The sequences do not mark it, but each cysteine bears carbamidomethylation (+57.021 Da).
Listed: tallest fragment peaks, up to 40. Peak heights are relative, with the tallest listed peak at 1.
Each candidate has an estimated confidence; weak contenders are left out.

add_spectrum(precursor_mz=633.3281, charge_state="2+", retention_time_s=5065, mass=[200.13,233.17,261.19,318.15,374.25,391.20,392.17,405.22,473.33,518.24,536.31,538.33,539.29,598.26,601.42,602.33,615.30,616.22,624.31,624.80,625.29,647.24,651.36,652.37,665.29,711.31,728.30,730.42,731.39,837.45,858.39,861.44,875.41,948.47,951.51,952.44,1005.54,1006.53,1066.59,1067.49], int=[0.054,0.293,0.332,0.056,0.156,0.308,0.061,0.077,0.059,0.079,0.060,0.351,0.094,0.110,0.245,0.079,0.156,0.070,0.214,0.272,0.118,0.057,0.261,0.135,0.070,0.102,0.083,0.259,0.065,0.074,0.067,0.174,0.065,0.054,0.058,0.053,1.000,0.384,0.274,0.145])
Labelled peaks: a2 233.17, y3 or b2 261.19, b3 318.15, y4 374.25, b4 405.22, y5 473.33, b5-H2O 518.24, b5 536.31, y7 601.42, y7 13C 602.33, p-H2O²⁺ 624.31, b6-H2O 647.24, b6 665.29, y8 730.42, y8 13C 731.39, y9 861.44, b9-NH3 875.41, y10 948.47, y11 1005.54, y11 13C 1006.53
Candidates, best first:
  FLGSMEGAVLGGK - 99%
Matched intensity: 57%

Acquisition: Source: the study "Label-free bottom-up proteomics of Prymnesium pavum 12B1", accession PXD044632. Organism(s): Prymnesium parvum. The sample: strain: 12B1; material: lyophilized cell pellet; extract: tryptic peptides (urea/SDS lysate). Digest: trypsin. Fragmentation: CID; instrument: Orbitrap Fusion. Low-resolution MS/MS; allow 0.5 m/z on fragment masses.